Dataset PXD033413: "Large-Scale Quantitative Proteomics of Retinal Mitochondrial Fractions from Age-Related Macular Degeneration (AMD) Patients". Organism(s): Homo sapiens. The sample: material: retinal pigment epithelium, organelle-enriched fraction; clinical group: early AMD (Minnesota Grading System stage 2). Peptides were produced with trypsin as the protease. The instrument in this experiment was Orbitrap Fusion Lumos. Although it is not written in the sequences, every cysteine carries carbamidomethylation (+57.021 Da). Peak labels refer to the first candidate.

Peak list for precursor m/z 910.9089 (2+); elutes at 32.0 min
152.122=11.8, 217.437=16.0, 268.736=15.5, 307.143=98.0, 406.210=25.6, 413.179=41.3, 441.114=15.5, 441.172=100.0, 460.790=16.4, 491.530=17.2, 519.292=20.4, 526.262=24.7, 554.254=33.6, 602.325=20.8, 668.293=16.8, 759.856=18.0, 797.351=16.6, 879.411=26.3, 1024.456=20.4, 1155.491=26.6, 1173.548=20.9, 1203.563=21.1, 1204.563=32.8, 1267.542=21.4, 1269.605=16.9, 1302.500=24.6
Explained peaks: 307.14 = y2 +CK, 406.21 = y3 +V, 519.29 = y4 +L, 1267.54 = y11, 441.17 = b4, 554.25 = b5 +I, 668.29 = b6 +N, 797.35 = b7 +E, 1155.49 = b11, 1203.56 = y11-CH4SO, 413.18 = a4, 526.26 = a5
Top hit: SSEHINEGETAM[+15.9949]LVCK - high, 99%
Modifications: oxidation on M12
Elemental formula: C73H121N21O29S2
Calculated monoisotopic mass: 1819.8080 Da
Precursor mass error: -2.6 ppm
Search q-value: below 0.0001
Source protein: Basigin (BSG, P35613)
Order not shown by the fragments: S1-H4, G8-A11, C15-K16